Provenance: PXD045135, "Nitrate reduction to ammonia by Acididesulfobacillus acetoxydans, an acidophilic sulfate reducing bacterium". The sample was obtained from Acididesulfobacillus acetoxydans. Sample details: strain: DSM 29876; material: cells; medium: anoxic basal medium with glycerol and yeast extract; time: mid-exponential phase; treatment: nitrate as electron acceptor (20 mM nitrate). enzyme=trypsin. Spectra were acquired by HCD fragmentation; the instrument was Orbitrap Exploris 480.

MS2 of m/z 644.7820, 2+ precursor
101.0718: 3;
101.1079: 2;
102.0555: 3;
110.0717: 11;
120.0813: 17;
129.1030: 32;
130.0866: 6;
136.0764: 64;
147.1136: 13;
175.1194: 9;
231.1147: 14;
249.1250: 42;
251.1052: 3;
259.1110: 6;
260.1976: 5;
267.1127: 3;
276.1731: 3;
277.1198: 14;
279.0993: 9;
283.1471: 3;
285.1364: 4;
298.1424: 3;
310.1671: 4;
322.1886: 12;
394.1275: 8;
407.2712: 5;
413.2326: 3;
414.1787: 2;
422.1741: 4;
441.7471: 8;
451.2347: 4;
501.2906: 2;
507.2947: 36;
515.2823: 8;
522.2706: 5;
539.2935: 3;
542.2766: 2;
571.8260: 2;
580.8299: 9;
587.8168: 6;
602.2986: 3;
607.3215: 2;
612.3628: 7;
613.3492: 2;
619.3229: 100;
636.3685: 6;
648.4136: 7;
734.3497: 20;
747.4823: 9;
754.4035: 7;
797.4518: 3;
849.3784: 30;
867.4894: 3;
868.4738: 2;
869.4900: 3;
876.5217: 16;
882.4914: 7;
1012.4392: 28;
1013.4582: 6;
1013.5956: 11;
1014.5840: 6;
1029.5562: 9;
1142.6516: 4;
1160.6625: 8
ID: EFYDDPAEFR
How sure: confident, 99%
Elemental formula: C59H77N13O20 | Theoretical neutral mass: 1287.5408 Da | Share of listed intensity explained: 56% | Cleavages seen: 8 of 9 | Organism: Acididesulfobacillus acetoxydans | Order taken from the database: E1-F2
Annotation:
m/z 619.32: y5
m/z 136.08: imm(Y)
m/z 249.13: a2
m/z 849.38: y7
m/z 1012.44: y8
m/z 734.35: y6
m/z 120.08: imm(F)
m/z 277.12: b2
m/z 322.19: y2
m/z 175.12: y1
m/z 279.10: internal YD
m/z 394.13: internal YDD
m/z 259.11: b2-H2O
m/z 522.27: y4
m/z 310.17: y5²⁺
m/z 451.23: y3
m/z 422.17: b3-H2O
m/z 102.06: a1
m/z 602.30: y5-NH3
m/z 251.11: internal YD-CO
m/z 298.14: internal PAE
Probable second peptide in the scan: KFHEVLQFLK, charge 2, m/z 644.88; its peaks: y1 147.11, y2 260.20, b2 276.17, b3 413.23, b4 542.28, y5 648.41, y6 747.48, y7 876.52, b7 882.49, b8 1029.56